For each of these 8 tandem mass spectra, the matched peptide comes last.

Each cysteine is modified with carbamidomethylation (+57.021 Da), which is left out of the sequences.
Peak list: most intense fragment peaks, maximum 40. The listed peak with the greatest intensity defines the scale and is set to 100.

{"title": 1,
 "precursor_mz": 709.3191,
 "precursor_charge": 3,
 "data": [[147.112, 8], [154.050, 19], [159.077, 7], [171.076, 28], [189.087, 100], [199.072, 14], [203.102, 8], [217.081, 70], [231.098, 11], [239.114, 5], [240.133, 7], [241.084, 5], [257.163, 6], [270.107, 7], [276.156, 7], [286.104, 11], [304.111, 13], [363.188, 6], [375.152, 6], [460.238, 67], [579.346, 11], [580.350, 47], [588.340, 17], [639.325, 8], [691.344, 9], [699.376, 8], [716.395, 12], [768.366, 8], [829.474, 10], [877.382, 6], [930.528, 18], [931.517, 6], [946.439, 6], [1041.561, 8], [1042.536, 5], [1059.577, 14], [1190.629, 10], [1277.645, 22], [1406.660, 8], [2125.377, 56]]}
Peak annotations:
147.112 y1
159.077 GT internal
189.087 a2
199.072 b2-H2O
203.102 TE-CO internal
217.081 b2
231.098 TE internal
257.163 QK internal
276.156 y2
286.104 b3-H2O
304.111 b3
363.188 y3
375.152 SEGT internal
460.238 y4
588.340 y5
639.325 y11++
699.376 y6-NH3
716.395 y6
768.366 y13++
829.474 y7
930.528 y8
946.439 y17-H2O++
1041.561 y9-H2O
1042.536 y9-NH3
1059.577 y9
1190.629 y10
1277.645 y11
1406.660 y12
Top candidate: SESEGTEESMETLQKPSEK
Posterior probability: 0.99
Other possibilities: -
Mods: none; Formula: C85H140N22O39S; Bonds covered: 15 of 18; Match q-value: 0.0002; Precursor neutral mass: 2124.935 Da; Residues the ladder does not order: S1-E2, E4-T6

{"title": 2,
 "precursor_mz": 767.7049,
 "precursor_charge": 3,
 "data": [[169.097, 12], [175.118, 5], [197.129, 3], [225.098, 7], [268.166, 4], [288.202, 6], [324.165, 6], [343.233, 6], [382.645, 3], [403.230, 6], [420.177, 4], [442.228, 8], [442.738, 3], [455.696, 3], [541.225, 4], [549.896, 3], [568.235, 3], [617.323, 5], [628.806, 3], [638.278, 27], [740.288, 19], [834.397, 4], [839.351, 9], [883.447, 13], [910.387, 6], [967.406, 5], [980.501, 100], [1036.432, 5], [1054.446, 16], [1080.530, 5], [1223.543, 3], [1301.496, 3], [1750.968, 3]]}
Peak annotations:
169.097 PA internal
197.129 VP internal
225.098 b2
268.166 PAV internal
324.165 b3
343.233 y3
420.177 b8++
442.228 y8++
455.696 b9++
541.225 PAEQD internal
568.235 b5
638.278 PPAEQD internal
740.288 b7
839.351 b8
883.447 y8
910.387 b9
967.406 b10
980.501 y9
1036.432 b11-H2O
1054.446 b11
Top candidate: SHVEDGDVAGSPAVPPAEQDPVK
Posterior probability: 0.99
Other possibilities: -
Mods: none; Formula: C98H153N27O37; Bonds covered: 11 of 22; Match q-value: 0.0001; Precursor neutral mass: 2300.093 Da; Residues the ladder does not order: S1-H2, E4-D5, G6-D7, P12-V14, P16-D20, P21-K23

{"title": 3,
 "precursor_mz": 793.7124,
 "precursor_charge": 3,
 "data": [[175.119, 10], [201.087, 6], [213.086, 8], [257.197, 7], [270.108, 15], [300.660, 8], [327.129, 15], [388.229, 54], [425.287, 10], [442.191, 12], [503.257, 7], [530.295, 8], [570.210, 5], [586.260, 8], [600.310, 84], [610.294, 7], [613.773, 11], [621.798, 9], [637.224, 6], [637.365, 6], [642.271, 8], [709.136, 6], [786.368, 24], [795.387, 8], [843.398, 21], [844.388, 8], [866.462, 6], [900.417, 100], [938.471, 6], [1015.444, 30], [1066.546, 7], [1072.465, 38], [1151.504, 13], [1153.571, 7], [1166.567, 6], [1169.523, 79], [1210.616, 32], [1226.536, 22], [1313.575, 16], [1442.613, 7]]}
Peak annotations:
175.119 y1
201.087 AE internal
213.086 PD internal
257.197 b2
270.108 PGD internal
300.660 y6++
327.129 GPGD internal
388.229 y4
425.287 b4
442.191 PDTQ internal
503.257 y5
600.310 y6
613.773 y14++
637.365 b6
642.271 PDTQAE internal
786.368 y8
843.398 y9
866.462 b8
900.417 y10
1015.444 y11
1066.546 b10
1072.465 y12
1151.504 y13-H2O
1153.571 b11
1169.523 y13
1210.616 b12
1226.536 y14
1313.575 y15
1442.613 y16
Top candidate: KKPAPDTQAESGPGDGGGEPDGGVR
Posterior probability: 0.99
Other possibilities: -
Mods: none; Formula: C97H155N31O39; Bonds covered: 17 of 24; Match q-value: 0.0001; Precursor neutral mass: 2378.115 Da; Residues the ladder does not order: P3-A4, P5-D6, T7-Q8, G18-E19, G22-V24

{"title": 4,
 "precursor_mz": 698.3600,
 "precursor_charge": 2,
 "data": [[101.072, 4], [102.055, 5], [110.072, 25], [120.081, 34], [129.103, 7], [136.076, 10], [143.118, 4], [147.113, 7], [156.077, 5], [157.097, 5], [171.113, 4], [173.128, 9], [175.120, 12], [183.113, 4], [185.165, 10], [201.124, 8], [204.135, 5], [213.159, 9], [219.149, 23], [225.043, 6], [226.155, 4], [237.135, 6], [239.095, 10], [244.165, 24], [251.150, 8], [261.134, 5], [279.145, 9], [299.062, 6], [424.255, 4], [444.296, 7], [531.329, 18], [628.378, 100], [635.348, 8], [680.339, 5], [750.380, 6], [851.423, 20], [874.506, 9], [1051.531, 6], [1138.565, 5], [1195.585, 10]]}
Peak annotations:
136.076 immonium Y
173.128 a2
175.120 y1
183.113 b2-H2O
201.124 b2
635.348 y5
750.380 y6
851.423 y7
1051.531 y9
1138.565 y10
1195.585 y11
Top candidate: VTGSSITDLYSPR
Posterior probability: 0.99
Other possibilities: -
Mods: none; Formula: C60H98N16O22; Bonds covered: 7 of 12; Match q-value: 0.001; Precursor neutral mass: 1394.705 Da; Residues the ladder does not order: V1-T2, S5-I6, L9-P12

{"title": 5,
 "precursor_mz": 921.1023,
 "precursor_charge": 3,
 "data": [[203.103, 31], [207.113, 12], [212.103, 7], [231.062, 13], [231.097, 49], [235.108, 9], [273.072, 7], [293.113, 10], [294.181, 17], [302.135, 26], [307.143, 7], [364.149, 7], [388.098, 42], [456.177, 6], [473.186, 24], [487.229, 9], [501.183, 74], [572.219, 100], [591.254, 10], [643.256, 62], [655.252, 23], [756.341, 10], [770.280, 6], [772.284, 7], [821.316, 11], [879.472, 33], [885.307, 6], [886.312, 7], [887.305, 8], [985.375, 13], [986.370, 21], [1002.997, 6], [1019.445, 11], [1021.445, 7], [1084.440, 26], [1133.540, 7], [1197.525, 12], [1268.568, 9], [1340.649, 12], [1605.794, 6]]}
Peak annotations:
203.103 a2
231.097 b2
294.181 y2
302.135 b3
364.149 EAY internal
456.177 YEY internal
487.229 PNFQ internal
879.472 y7
1002.997 y18++
1605.794 y14
Top candidate: TEAYEYAQSLGAHTCSLPNFQVFK
Posterior probability: 0.90
Other possibilities: -
Mods: only the fixed ones; Formula: C124H181N31O39S; Bonds covered: 6 of 23; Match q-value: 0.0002; Precursor neutral mass: 2760.285 Da; Residues the ladder does not order: T1-E2, Y4-Y6, A7-L10, G11-L17, P18-V22, F23-K24

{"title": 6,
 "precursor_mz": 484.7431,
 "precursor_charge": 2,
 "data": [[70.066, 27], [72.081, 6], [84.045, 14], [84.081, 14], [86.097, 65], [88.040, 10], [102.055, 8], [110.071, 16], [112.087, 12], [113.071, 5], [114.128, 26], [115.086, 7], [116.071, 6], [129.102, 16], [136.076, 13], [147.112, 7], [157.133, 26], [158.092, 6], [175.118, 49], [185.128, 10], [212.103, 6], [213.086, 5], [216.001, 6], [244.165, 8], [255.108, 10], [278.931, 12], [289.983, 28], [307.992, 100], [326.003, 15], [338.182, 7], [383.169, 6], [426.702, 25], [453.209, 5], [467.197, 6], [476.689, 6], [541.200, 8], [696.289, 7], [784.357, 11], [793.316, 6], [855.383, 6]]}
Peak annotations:
70.066 immonium P
84.081 immonium K-NH3
86.097 immonium L/I
88.040 immonium D
110.071 immonium H
129.102 y1-H2O
147.112 y1
157.133 a2
185.128 b2
244.165 y2
784.357 y8
Top candidate: LAGSGDHSPK
Posterior probability: 0.90
Other possibilities: -
Mods: none; Formula: C40H65N13O15; Bonds covered: 3 of 9; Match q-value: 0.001; Precursor neutral mass: 967.472 Da; Residues the ladder does not order: L1-A2, G3-S8

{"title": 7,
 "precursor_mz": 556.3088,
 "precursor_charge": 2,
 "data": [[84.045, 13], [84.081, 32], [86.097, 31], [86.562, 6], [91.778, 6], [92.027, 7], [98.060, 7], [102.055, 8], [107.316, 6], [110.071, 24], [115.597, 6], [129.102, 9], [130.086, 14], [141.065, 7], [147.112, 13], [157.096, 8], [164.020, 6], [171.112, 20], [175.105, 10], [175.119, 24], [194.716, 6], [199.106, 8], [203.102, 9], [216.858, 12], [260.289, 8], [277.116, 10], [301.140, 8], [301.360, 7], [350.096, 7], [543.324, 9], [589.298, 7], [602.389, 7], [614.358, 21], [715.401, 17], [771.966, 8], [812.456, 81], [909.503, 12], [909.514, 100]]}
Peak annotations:
171.112 TP-CO internal
175.105 a2
175.119 y1
199.106 TP internal
203.102 b2
543.324 y5
614.358 y6
715.401 y7
812.456 y8
909.514 y9
Top candidate: TTPPTAATPVR
Posterior probability: 0.99
Other possibilities: -
Mods: none; Formula: C48H82N14O16; Bonds covered: 6 of 10; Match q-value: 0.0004; Precursor neutral mass: 1110.603 Da; Residues the ladder does not order: A7-V10

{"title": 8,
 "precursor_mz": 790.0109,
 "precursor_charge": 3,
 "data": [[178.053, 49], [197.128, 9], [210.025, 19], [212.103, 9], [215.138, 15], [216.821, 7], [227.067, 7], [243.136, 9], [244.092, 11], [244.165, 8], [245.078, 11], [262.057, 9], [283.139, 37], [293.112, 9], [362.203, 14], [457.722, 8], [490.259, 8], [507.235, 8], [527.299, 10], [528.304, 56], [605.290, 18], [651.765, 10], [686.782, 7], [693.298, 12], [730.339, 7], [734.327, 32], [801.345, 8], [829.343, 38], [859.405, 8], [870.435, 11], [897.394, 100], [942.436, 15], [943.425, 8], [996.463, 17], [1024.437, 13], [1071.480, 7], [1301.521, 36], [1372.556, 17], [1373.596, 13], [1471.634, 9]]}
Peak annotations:
215.138 LE-CO internal
227.067 DE-H2O internal
243.136 LE internal
244.092 b3
245.078 DE internal
293.112 YE internal
362.203 y3
490.259 y4
605.290 y5
686.782 b13++
734.327 y6
801.345 a8
829.343 b8
897.394 y7
942.436 b9
996.463 y8
1071.480 b10
1301.521 b12
1372.556 b13
1471.634 b14
Top candidate: AGDEDRGQLEDDAVYEDQSQK
Posterior probability: 0.99
Other possibilities: -
Mods: none; Formula: C95H146N28O43; Bonds covered: 11 of 20; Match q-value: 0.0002; Precursor neutral mass: 2367.011 Da; Residues the ladder does not order: A1-D3, E4-Q8, S19-K21

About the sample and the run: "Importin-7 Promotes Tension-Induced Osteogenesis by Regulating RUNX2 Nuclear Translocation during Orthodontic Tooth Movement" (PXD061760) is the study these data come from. The sample was prepared from Rattus norvegicus. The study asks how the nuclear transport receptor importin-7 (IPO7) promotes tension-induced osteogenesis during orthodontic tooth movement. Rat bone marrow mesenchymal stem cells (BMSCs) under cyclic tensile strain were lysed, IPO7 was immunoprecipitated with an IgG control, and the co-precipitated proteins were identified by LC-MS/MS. Protease used: trypsin. Note that the instrument was Q Exactive. Fragment peaks have been charge-reduced to 1+ wherever their charge could be determined.